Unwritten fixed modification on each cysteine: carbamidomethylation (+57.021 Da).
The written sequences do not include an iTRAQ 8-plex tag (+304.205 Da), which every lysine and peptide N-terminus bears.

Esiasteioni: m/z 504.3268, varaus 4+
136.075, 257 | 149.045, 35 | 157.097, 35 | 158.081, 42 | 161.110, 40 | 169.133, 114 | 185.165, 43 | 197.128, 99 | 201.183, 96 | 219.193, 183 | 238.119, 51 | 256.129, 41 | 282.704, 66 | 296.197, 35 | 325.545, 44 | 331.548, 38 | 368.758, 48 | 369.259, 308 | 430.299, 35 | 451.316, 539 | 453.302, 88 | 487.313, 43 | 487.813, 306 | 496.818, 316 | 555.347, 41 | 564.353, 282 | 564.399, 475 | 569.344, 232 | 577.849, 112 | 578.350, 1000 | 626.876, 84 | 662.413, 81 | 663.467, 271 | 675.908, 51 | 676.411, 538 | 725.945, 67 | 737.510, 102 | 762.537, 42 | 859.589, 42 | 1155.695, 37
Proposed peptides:
- KPASYPVVLK: confident
Chemical formula: C74[13C]21H160N21[15N]3O22 | Calculated mass: 2013.2755 Da | Precursor error: +1.3 ppm | Neutral mass: 2013.278 Da | Stretches of unproven order: P2-A3
Peak identities: 578.350 (b5++), 451.316 (y1), 676.411 (b7++), 564.399 (y2), 496.818 (b4++), 369.259 (b1++), 487.813 (b4-H2O++), 663.467 (y3), 136.075 (imm(Y)), 569.344 (b5-H2O++), 169.133 (int. PV-CO), 737.510 (b1), 197.128 (int. PV), 453.302 (b3++), 626.876 (b6++), 725.945 (b8++), 282.704 (y2++), 238.119 (int. PAS-H2O), 859.589 (y5), 762.537 (y4), 256.129 (int. PAS), 555.347 (y7++), 1155.695 (b5), 430.299 (y5++), 296.197 (int. PVV)

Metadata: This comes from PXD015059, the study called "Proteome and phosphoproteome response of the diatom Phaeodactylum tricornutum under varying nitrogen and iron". This sample is of Phaeodactylum tricornutum origin. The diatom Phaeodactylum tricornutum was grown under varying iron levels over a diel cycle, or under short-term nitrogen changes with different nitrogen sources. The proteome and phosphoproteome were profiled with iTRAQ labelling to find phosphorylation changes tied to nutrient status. The mass spectrometer was LTQ Orbitrap Velos.